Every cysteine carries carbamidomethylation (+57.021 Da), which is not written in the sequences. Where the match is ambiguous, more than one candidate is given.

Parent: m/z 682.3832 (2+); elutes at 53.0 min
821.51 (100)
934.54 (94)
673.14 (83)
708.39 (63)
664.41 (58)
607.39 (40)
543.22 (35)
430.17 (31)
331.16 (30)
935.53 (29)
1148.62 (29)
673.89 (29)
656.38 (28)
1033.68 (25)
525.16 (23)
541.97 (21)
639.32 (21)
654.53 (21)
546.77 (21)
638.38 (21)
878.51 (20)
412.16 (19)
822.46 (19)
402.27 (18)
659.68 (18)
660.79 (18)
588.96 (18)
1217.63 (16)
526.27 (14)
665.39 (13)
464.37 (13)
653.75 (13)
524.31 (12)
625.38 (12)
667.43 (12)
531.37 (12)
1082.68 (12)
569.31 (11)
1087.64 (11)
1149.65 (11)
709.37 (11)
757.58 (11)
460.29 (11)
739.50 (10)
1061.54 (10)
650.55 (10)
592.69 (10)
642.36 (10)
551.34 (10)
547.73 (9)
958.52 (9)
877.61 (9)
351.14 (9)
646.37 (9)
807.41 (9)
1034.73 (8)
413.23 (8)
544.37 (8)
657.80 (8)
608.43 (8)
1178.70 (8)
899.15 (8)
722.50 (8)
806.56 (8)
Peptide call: TNDVLLTFEALK (confidence 99%)
Monoisotopic mass: 1362.7395 Da; Mass error: +9.1 ppm; Bonds covered: 8 of 11; Precursor neutral mass: 1362.752 Da; Cleavage: one end was not made by the enzyme; Order not fixed by the main ion series: T1-N2, E9-L11
Assigned peaks: 331.16 (b3 or y3) | 402.27 (a4 or y7-H2O 2+) | 412.16 (b4-H2O) | 430.17 (b4) | 460.29 (y4) | 543.22 (b5) | 544.37 (b5 M+1) | 607.39 (y5) | 608.43 (y5 M+1) | 638.38 (b6-H2O) | 639.32 (b6-NH3) | 656.38 (b6) | 673.14 (parent-H2O 2+) | 708.39 (y6) | 709.37 (y6 M+1) | 739.50 (b7-H2O) | 821.51 (y7) | 822.46 (y7 M+1) | 934.54 (y8) | 935.53 (y8 M+1) | 1033.68 (y9) | 1034.73 (y9 M+1) | 1087.64 (b10-NH3) | 1148.62 (y10) | 1149.65 (y10 M+1) | 1217.63 (b11)

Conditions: Tandem mass spectra were obtained on Orbitrap Fusion ETD by means of CID fragmentation. Expect fragment mass errors of up to 0.5 m/z. The peptides are synthetic standards.